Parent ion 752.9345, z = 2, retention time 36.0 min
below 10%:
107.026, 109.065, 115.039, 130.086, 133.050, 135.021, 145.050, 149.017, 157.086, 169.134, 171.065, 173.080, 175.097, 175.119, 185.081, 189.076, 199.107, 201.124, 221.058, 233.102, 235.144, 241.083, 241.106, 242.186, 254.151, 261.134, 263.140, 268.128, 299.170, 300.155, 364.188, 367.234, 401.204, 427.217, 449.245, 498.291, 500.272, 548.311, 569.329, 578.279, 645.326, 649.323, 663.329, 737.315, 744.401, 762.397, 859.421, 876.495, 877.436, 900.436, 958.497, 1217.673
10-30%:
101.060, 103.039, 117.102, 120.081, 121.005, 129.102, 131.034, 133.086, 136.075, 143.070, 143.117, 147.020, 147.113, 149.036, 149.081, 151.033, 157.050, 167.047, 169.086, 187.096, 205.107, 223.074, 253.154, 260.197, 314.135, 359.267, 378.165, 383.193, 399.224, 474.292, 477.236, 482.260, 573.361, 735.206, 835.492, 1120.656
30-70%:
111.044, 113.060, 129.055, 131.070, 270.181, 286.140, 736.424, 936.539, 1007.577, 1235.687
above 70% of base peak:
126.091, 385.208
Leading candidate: VK[+42.0106]DLATVYVDVLK (moderate); or [+42.0106]-VKDLATVYVDVLK (very weak)
Localization is not certain.
From protein: Apolipoprotein A-I (APOA1, P02647) | Residues: 35-47 | Taxon: Homo sapiens | Neutral mass: 1503.854 Da
Identified fragments (first sequence):
126.09,Imm-K(ac)-NH3
129.10,y1-H2O
130.09,y1-NH3
136.08,Imm-Y
143.12,Imm-K(ac)
147.11,y1
242.19,a2
253.15,b2-NH3
260.20,y2
270.18,b2
300.16,internal DLA
359.27,y3
364.19,internal TVY
378.17,internal YVD
385.21,b3
399.22,internal K[+42.0106]DL
401.20,internal DLAT
474.29,y4
477.24,internal VYVD
498.29,b4
569.33,b5
573.36,y5
736.42,y6
835.49,y7
936.54,y8
1007.58,y9
1120.66,y10
1217.67,y11-H2O
1235.69,y11

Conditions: The sample under study is from Homo sapiens. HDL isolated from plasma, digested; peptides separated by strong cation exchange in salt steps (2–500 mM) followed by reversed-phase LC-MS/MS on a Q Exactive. Sample conditions: material: high density lipoprotein (HDL) particles; clinical group: healthy control; fraction: SCX salt step 100 mM; method: 2D SCX/RP LC-MS/MS, Q Exactive. Digestion: trypsin. Fragmentation was done with HCD.